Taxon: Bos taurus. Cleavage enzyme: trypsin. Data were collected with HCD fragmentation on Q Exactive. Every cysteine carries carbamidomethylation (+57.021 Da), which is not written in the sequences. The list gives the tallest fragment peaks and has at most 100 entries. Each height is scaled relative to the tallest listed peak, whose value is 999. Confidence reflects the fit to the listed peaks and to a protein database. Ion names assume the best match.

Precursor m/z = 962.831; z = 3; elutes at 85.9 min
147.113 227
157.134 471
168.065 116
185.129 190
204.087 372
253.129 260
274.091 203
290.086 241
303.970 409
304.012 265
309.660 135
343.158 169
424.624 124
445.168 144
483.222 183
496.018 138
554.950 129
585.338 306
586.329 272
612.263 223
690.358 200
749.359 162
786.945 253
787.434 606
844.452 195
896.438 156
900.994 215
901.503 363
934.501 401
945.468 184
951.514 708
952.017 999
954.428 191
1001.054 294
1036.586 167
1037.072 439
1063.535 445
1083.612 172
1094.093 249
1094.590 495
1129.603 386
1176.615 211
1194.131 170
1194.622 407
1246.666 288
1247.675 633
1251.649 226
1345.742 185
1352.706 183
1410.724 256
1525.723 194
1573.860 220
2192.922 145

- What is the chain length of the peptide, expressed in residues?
  It contains 28 residues.

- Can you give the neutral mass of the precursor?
  The neutral mass is 2885.471 Da, from (m/z − 1.00728) × 3.

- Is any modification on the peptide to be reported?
  No, there is none to report.

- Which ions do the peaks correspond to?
  147.113  y1
157.134  a2
185.129  b2
343.158  int(LDGG)
445.168  int(SNNE)
483.222  b5-NH3
585.338  y5
612.263  b6-NH3
786.945  y15 2+
844.452  y16 2+
900.994  y17 2+
901.503  y17 2+ M+1
951.514  y18 2+
952.017  y18 2+ M+1
1001.054  y19 2+
1036.586  y20 2+
1083.612  y10
1094.093  y21 2+
1094.590  y21 2+ M+1
1129.603  y22 2+
1194.131  y23 2+
1246.666  y11
1345.742  y12

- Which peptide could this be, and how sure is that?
  * AISNNEADAVTLDGGLVYEAGLKPNNLK (near certain, 99%)